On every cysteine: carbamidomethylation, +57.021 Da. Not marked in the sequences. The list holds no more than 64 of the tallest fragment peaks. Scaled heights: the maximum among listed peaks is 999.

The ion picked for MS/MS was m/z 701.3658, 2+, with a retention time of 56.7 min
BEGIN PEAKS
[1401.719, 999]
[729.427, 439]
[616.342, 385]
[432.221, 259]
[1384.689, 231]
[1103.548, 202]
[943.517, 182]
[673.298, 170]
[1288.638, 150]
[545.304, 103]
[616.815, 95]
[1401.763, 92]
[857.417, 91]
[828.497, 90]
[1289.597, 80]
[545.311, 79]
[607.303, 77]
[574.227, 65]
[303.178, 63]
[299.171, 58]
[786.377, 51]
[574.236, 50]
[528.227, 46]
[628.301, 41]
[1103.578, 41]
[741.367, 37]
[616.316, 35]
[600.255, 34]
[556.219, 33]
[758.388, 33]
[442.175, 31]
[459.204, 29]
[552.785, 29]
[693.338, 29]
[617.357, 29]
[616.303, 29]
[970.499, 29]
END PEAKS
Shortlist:
1. LGQCDVLAIEQR (prob. 0.99)
Mods: only the fixed ones
Chemical formula: C58H100N18O20S
Calculated mass: 1400.7082 Da
Explained intensity: 79%
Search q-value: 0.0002
Measured neutral mass: 1400.717 Da
Annotation:
299.17 b3
303.18 y2
432.22 y3
442.18 b4-NH3
459.20 b4
545.30 y4
556.22 b5-H2O
574.23 b5
607.30 y10-H2O²⁺
616.30 y10²⁺
616.34 y5
673.30 b6
729.43 y6
758.39 a7
786.38 b7
828.50 y7
857.42 b8
943.52 y8
970.50 b9
1103.55 y9
1288.64 y11
1401.72 parent

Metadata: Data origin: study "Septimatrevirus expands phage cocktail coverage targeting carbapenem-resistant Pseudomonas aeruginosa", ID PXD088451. For digestion, trypsin was used. The spectra were recorded on timsTOF HT.